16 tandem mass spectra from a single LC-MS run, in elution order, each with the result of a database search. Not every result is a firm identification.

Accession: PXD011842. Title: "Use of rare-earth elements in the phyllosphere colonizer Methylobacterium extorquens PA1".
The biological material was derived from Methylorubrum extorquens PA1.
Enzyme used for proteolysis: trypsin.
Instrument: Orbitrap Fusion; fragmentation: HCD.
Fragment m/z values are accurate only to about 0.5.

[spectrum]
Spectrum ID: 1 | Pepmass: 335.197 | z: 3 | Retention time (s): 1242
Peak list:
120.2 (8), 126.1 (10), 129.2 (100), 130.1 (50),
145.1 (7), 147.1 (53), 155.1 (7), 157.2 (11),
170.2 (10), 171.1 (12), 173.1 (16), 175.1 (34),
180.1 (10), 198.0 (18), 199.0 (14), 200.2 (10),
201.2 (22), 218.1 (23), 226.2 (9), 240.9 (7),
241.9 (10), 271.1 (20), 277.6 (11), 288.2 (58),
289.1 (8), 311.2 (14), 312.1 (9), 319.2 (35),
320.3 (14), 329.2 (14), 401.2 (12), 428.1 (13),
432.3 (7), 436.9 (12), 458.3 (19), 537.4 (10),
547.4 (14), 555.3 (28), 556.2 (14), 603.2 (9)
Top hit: no reliable match

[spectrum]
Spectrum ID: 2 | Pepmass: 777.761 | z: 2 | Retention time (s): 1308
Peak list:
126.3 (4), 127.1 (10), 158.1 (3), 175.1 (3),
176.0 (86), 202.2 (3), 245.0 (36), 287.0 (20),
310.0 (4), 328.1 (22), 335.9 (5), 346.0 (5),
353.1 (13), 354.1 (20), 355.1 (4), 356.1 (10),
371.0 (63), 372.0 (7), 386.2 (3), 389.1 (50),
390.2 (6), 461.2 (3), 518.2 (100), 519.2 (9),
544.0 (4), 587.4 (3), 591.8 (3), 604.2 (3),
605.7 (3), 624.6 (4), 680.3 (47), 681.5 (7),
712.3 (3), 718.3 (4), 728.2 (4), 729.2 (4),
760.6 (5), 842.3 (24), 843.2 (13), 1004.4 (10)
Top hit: none found

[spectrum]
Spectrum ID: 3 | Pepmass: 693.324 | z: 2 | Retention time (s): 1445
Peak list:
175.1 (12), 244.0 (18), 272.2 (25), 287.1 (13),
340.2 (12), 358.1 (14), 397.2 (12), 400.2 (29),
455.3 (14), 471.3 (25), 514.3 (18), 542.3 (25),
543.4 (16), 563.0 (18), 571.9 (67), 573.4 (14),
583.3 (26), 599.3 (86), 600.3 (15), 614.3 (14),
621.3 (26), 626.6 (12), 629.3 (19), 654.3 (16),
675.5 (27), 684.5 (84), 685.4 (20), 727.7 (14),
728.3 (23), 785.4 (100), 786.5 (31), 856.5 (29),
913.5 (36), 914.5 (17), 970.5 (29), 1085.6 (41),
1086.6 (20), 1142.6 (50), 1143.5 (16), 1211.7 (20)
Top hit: none found

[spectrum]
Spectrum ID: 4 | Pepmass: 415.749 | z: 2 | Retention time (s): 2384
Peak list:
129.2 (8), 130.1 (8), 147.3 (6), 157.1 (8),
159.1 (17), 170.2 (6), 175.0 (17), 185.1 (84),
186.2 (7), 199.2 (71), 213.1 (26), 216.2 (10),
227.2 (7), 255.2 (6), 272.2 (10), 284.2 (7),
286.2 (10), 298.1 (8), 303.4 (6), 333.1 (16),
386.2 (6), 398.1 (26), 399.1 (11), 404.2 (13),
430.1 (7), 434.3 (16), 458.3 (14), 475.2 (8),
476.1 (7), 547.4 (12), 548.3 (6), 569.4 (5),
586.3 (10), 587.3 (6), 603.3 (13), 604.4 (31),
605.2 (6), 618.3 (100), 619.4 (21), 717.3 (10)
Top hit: VIALMQR, fairly confident
Mods: none
Elemental formula: C36H67N11O9S
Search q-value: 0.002
Organism: Methylorubrum extorquens
Ion assignments: 157.1 y1-H2O, 175.0 y1, 185.1 a2, 213.1 b2, 284.2 b3, 286.2 y2-NH3, 303.4 y2, 434.3 y3, 547.4 y4, 618.3 y5, 619.4 y5 iso1

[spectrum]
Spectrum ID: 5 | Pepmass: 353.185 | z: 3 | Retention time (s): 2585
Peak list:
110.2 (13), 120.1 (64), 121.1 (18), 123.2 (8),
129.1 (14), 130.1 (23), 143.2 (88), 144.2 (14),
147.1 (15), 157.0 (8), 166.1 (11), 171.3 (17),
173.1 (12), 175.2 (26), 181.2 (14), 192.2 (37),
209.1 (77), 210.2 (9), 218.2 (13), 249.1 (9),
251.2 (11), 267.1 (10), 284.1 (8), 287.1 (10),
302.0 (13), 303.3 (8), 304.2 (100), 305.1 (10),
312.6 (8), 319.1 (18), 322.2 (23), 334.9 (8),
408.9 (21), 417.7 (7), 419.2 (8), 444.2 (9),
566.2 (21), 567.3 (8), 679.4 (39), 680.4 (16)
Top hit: GLAHLFDER, fairly confident
Mods: none
Elemental formula: C47H72N14O14
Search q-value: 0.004
Ion assignments: 110.2 imm. H, 120.1 imm. F, 143.2 a2, 157.0 y1-H2O, 171.3 b2, 175.2 y1, 181.2 b4-H2O^2+, 304.2 y2, 408.9 y6^2+, 419.2 y3, 444.2 y7^2+, 566.2 y4, 567.3 y4 iso1, 679.4 y5, 680.4 y5 iso1

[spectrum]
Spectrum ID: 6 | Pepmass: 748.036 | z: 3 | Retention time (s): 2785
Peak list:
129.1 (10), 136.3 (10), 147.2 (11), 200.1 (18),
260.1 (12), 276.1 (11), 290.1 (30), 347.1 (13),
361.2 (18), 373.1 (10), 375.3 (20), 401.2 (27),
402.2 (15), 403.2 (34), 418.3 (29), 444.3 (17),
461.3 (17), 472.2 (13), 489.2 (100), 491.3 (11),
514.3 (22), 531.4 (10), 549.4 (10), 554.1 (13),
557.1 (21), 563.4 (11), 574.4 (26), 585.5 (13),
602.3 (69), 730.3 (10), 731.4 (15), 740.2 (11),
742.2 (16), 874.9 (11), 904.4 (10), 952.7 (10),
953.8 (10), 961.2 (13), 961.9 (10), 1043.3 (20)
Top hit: unidentified

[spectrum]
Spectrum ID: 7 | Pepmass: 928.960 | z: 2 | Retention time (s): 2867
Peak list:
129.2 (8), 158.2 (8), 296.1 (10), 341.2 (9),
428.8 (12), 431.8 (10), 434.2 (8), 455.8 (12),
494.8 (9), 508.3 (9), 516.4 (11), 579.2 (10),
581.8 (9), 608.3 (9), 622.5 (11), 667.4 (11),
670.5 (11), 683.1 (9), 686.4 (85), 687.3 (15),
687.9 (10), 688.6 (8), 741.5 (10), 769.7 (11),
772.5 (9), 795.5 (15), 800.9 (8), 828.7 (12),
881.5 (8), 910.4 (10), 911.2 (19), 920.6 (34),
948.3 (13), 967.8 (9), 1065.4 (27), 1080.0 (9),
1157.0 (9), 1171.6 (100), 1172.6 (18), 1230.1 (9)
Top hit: ALRETDPTSAVFYSSGR, tentative
Ion assignments: 158.2 y1-NH3, 341.2 b3, 686.4 b6, 687.3 b6 iso1, 1171.6 y11, 1172.6 y11 iso1

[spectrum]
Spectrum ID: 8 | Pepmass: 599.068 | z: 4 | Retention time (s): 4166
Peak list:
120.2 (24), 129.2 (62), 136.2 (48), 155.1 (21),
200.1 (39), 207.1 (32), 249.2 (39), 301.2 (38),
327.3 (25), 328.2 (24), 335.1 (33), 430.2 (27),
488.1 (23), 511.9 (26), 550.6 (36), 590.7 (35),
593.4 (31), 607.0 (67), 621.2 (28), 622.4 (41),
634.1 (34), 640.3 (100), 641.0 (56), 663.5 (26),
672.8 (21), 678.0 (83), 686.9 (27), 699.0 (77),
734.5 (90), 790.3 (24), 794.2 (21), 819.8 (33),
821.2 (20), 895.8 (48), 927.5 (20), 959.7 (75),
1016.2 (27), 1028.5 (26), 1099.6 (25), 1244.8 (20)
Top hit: GAAYLGAGFTIKPTFEDHIGSLK, fairly confident
Mods: none
Elemental formula: C111H169N27O32
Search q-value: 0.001
Ion assignments: 120.2 imm. F, 129.2 b2, 136.2 imm. Y, 200.1 b3, 511.9 b11^2+, 621.2 y17^3+, 622.4 y11^2+, 640.3 y18^3+, 678.0 y19^3+, 790.3 b9-H2O, 895.8 y16^2+, 959.7 y18^2+, 1016.2 y19^2+, 1028.5 y9-NH3

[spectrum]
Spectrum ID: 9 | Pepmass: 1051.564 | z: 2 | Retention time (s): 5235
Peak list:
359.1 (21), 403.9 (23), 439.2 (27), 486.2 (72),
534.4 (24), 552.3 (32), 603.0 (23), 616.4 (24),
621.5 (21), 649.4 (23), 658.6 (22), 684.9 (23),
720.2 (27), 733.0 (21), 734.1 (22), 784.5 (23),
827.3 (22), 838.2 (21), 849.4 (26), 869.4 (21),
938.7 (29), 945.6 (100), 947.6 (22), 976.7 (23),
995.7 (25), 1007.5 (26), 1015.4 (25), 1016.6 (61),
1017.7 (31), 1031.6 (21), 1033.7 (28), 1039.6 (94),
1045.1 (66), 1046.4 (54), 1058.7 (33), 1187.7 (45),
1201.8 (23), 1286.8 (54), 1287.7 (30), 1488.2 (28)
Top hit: LGGGAM[Oxidation]LSIVELPAGAYPELK, fairly confident
Mods: oxidation on M6
Elemental formula: C95H156N22O29S
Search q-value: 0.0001
Ion assignments: 486.2 y4, 616.4 b7, 649.4 y5, 945.6 y9, 1058.7 y10, 1187.7 y11, 1286.8 y12, 1287.7 y12 iso1

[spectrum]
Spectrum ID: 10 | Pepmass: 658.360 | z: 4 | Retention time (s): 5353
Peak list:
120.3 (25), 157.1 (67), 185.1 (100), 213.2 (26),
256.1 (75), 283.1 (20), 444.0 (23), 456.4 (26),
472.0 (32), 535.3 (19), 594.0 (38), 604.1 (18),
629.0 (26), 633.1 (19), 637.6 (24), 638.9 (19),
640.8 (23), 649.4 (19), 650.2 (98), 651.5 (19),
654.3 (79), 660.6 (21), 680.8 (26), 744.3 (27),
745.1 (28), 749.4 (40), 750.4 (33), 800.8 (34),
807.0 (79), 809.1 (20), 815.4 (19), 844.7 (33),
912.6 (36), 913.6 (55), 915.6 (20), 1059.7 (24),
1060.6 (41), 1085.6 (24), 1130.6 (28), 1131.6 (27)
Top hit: no confident match

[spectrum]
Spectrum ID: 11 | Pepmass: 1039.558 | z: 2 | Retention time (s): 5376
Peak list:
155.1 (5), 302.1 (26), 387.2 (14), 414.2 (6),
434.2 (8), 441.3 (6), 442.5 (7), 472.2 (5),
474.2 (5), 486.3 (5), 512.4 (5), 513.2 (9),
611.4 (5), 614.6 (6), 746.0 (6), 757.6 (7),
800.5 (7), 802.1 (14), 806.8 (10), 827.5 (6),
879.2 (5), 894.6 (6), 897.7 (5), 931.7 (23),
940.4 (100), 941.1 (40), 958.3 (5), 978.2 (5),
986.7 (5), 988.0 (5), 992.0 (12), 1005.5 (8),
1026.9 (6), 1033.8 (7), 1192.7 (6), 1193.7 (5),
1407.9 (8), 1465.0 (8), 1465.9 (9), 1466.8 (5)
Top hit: unidentified

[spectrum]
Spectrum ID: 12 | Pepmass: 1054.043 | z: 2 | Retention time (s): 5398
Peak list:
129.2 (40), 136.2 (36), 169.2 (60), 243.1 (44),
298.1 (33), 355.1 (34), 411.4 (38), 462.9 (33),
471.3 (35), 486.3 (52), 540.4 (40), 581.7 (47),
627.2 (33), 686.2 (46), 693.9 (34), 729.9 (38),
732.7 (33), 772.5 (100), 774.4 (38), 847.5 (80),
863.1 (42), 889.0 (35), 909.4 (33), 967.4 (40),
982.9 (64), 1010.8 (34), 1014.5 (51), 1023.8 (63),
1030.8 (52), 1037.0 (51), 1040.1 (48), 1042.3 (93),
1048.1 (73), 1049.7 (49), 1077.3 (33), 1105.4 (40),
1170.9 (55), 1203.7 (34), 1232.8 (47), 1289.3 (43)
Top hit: none found

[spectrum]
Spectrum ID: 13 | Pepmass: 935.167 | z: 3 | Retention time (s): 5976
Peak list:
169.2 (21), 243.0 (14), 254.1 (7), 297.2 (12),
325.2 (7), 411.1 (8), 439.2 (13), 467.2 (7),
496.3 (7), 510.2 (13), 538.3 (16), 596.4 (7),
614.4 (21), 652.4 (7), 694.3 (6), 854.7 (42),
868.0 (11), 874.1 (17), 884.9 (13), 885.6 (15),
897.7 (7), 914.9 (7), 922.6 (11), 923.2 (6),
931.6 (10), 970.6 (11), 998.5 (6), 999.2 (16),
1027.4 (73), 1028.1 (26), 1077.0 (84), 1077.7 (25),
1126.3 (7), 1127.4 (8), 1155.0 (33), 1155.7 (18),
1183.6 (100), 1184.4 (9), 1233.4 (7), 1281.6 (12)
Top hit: no confident match

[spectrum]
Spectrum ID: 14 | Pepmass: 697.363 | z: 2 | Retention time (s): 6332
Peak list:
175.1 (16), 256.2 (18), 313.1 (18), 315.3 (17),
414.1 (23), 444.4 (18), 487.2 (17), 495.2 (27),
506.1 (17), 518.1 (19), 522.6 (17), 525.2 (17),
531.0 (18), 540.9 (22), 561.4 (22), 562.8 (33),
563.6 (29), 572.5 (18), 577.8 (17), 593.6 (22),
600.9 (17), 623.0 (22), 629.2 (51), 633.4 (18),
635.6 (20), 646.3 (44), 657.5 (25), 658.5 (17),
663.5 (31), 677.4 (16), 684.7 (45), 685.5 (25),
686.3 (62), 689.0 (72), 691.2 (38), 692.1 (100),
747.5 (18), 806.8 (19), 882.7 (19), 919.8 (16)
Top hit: no confident match

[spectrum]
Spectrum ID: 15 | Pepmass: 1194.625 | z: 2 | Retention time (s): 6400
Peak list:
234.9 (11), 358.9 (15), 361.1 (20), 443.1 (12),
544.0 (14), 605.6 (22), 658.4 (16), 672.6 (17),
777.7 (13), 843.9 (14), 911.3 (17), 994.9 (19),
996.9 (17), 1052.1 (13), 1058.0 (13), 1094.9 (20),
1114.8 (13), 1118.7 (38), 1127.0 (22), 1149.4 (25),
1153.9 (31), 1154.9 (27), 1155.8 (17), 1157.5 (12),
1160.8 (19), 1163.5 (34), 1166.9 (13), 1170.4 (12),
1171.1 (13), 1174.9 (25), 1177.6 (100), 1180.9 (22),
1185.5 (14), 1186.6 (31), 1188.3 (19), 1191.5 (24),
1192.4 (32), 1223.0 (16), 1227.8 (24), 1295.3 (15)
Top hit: SFGSVYYNSGVIETIIAVEAIR, tentative
Ion assignments: 234.9 b2, 361.1 b4-H2O, 605.6 y11-H2O^2+, 658.4 y6, 1114.8 y10, 1185.5 precursor-H2O^2+, 1227.8 y11

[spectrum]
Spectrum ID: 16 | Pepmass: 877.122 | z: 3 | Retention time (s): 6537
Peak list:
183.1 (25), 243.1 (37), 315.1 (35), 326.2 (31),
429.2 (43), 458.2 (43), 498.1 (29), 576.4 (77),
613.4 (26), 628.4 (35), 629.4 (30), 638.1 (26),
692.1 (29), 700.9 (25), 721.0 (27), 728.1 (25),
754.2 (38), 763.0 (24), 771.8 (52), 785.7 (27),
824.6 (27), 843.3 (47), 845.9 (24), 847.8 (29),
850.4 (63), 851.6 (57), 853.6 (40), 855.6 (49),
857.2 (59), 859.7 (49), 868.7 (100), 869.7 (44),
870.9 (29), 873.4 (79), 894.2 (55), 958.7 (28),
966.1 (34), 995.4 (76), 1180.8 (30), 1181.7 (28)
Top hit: no peptide assigned